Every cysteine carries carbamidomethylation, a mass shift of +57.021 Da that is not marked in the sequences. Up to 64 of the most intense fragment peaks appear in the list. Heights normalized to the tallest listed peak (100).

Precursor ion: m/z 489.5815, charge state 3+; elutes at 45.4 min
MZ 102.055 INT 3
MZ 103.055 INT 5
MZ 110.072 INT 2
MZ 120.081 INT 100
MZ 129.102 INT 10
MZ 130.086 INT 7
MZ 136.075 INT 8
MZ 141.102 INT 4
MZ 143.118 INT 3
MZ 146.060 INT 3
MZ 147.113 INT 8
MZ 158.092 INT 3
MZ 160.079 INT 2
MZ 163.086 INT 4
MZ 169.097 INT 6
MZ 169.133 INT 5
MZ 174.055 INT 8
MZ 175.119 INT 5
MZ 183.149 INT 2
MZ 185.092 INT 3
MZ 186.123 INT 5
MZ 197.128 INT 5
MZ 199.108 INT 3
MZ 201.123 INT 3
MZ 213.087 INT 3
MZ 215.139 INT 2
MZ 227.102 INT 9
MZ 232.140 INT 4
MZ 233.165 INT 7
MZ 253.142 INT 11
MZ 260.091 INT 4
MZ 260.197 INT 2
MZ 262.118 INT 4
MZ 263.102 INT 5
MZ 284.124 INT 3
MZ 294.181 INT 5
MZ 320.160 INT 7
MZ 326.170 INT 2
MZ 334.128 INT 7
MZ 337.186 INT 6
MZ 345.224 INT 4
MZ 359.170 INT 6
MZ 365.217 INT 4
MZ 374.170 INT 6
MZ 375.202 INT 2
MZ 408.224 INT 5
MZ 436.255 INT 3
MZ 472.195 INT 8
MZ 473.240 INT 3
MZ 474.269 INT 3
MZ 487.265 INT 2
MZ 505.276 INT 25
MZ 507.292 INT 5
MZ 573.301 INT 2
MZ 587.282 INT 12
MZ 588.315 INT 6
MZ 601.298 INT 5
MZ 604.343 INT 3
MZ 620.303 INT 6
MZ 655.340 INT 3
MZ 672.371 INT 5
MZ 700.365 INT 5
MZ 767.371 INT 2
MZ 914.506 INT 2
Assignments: y1 at 147.113 | y2 at 337.186 | y2²⁺ at 169.097 | y3 at 408.224 | y4 at 505.276 | y4²⁺ at 253.142 | y5 at 620.303 | y6 at 767.371 | b2 at 197.128 | b3 at 326.170 | b4 at 473.240 | b5 at 587.282 | b6 at 700.365 | y1-H2O at 129.102 | y1-NH3 at 130.086 | y2-NH3 at 320.160 | y4-H2O at 487.265 | a2 at 169.133 | a6 at 672.371 | internal-DP-CO at 185.092 | internal-PE-CO at 199.108 | internal-DP at 213.087 | internal-PE at 227.102 | internal-FN at 262.118 | internal-FD at 263.102 | internal-DPA at 284.124 | internal-PAW[+3.9949] at 359.170 | internal-PEF at 374.170 | internal-FNL at 375.202 | internal-PEFNL at 601.298 | E immonium at 102.055 | F immonium at 120.081
Leading candidate: VPEFNLFDPAW[+3.9949]K - 90%
Share of listed intensity explained: 69%
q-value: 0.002
From protein: Glucose-1-phosphate adenylyltransferase (glgC, A3DK82)
Position in protein: 263-274
Organism: Acetivibrio thermocellus
Precursor neutral mass: 1465.723 Da
Stretches of unproven order: V1-P2

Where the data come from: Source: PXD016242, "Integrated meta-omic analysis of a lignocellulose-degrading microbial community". Recorded for this sample: organism: SEM1b microbial consortium (Ruminiclostridium thermocellum, Coprothermobacter proteolyticus, Methanothermobacter thermautotrophicus and others); material: cells from culture; medium: spruce cellulose medium; time: 13 h. Proteins were cut into peptides with trypsin. Fragmentation was carried out by HCD, with Q Exactive as the instrument.